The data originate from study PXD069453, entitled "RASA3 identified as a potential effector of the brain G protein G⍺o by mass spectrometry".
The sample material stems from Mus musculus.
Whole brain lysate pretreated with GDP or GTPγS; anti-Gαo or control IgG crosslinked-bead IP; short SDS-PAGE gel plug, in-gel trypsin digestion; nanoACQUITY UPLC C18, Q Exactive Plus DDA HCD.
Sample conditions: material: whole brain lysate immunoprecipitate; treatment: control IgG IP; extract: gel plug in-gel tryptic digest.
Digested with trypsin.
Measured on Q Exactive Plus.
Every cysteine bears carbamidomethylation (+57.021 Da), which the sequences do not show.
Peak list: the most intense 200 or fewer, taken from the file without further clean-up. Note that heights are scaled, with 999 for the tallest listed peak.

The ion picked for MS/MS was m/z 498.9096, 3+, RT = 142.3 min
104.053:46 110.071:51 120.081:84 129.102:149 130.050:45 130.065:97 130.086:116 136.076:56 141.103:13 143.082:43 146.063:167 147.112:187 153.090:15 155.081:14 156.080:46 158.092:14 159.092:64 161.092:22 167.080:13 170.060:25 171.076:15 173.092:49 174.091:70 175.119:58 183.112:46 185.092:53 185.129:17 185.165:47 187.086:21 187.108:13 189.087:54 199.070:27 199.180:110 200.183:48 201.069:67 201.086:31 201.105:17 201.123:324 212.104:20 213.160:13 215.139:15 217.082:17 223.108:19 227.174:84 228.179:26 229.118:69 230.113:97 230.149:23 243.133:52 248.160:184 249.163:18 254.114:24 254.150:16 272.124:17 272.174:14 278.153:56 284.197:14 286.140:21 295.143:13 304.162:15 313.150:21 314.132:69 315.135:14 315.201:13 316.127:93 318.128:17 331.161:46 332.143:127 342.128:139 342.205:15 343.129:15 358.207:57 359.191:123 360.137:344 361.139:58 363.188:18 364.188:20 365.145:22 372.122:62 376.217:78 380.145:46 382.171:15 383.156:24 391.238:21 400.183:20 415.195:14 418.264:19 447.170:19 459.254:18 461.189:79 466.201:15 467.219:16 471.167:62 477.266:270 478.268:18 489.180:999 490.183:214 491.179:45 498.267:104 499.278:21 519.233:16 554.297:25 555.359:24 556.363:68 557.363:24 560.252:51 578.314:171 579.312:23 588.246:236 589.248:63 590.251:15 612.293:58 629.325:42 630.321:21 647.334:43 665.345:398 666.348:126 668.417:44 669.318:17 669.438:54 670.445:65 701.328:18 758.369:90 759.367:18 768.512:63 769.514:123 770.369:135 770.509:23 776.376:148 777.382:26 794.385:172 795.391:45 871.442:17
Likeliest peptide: (ac)-MWEVLESTTQTK
How sure: probable, 85%
Modifications: acetylation on the N-terminus | Monoisotopic mass: 1493.7072 Da | Precursor error: -0.2 ppm | Intensity explained: 67% | Cleavages seen: 10 of 11 | Protein match: Spectrin beta chain, non-erythrocytic 1 (Sptbn1, Q62261) | Position in protein: 1361-1372 | Organism: Mus musculus | Observed mass: 1493.707 Da | Residues whose order the peaks leave open: M1-W2
Identified fragments: 104.05 (imm. M), 129.10 (y1-H2O), 130.09 (y1-NH3), 146.06 (a1), 147.11 (y1), 159.09 (imm. W), 161.09 (internal ST-CO), 171.08 (internal ST-H2O), 185.17 (internal VL-CO), 189.09 (internal ST), 199.07 (internal ES-H2O), 201.12 (internal EV-CO), 212.10 (internal TQ-H2O), 213.16 (internal VL), 215.14 (internal LE-CO), 217.08 (internal ES), 229.12 (internal EV), 230.11 (internal TQ), 230.15 (y2-H2O), 243.13 (internal LE), 248.16 (y2), 249.16 (y2+i), 313.15 (internal TTQ-H2O), 316.13 (internal WE), 318.13 (internal EST), 331.16 (internal TTQ), 332.14 (a2), 342.13 (b2-H2O), 343.13 (b2-H2O+i), 358.21 (y3-H2O), 359.19 (y3-NH3), 360.14 (b2), 361.14 (b2+i), 376.22 (y3), 415.20 (internal WEV), 459.25 (y4-H2O), 461.19 (a3), 471.17 (b3-H2O), 477.27 (y4), 478.27 (y4+i), 489.18 (b3), 490.18 (b3+i), 560.25 (a4), 578.31 (y5), 579.31 (y5+i), 588.25 (b4), 589.25 (b4+i), 590.25 (b4+2i), 647.33 (y6-H2O), 665.35 (y6), 666.35 (y6+i), 701.33 (b5), 776.38 (y7-H2O), 777.38 (y7-H2O+i), 794.39 (y7), 795.39 (y7+i)